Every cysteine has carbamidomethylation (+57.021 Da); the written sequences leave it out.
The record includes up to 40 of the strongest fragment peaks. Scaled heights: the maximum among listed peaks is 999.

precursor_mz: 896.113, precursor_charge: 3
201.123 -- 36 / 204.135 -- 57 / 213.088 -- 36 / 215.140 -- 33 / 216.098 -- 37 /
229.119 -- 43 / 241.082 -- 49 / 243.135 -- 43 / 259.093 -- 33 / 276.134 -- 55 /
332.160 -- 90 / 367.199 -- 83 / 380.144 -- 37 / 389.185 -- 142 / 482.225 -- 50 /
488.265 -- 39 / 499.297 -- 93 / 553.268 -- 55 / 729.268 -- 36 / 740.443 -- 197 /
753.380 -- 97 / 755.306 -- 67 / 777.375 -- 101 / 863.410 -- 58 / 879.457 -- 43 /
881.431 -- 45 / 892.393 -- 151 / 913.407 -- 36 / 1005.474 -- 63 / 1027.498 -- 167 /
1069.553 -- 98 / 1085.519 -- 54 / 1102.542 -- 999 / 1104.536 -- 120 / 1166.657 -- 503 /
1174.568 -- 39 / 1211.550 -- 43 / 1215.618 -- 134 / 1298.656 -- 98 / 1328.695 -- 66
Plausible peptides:
* SSDEYFALLQGFILPLDGTTQENK: highly likely, 90%
Chemical formula: C121H184N28O41 | Explained intensity: 45% | Residues whose order the peaks leave open: S1-F6, A7-L8, L9-G11, G18-K24
Peak annotations:
y10+	1102.542
y8+	892.393
y7++	389.185
y11+	1215.618
y7+	777.375
y12+	1328.695
y9+	1005.474
y10-NH3+	1085.519
int LD	229.119
b11+	1211.550
int LD-CO	201.123
b8+	913.407
b6+	729.268

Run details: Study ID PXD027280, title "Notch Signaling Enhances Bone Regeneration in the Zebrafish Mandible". organism=Danio rerio. Homogenized mandible tissue protein (200 µg) digested by FASP with LysC and trypsin, C18 desalted; nanoUPLC 180 min reversed-phase gradient on Q Exactive HF, positive ESI, Top15 data-dependent HCD. Sample conditions: material: regenerating mandible tissue. The proteins had been digested by trypsin. Spectrometer: Q Exactive HF. Charge deconvolution was applied to those fragments whose charge was readable.